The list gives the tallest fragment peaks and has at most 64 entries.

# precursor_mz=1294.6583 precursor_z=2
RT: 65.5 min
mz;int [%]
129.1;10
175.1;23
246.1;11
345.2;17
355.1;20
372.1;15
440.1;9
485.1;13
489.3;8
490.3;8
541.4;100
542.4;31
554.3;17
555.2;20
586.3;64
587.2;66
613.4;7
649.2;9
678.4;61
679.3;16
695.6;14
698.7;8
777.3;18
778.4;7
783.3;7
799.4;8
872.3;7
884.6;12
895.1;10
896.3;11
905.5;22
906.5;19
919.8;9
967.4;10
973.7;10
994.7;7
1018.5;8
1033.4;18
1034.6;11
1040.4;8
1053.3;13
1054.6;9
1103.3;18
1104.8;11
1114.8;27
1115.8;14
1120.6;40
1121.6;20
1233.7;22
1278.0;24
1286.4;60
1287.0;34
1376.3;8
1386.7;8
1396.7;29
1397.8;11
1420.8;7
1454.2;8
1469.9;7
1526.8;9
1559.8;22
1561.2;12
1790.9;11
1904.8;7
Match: QENLSIDTQYYLSQQVHPVVAR
Confidence: confident
Modifications: none; Backbone bonds with an ion: 15 of 21; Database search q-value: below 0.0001; Order not shown by the fragments: Q1-N3, S5-D7, T8-Q9, P18-V19
Annotated peaks:
175.1  y1
246.1  y2
345.2  y3
355.1  b3-NH3
372.1  b3
485.1  b4
541.4  y5
542.4  y5 iso1
554.3  b5-H2O
555.2  b5-NH3
678.4  y6
679.3  y6 iso1
698.7  y12^2
777.3  y7
778.4  y7 iso1
783.3  b7-NH3
895.1  y15^2
905.5  y8
1033.4  y9
1034.6  y9 iso1
1120.6  y10
1121.6  y10 iso1
1233.7  y11
1396.7  y12
1397.8  y12 iso1
1559.8  y13

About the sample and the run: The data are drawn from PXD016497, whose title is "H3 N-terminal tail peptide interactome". In terms of species, the sample is from Xenopus laevis. Recorded for this sample: material: egg extract; extract: biotinylated H3.3 N-terminal tail peptide pull-down, streptavidin beads. The protease used was trypsin. Note that the data were acquired on Orbitrap Fusion with HCD fragmentation. Expect fragment mass errors of up to 0.5 m/z.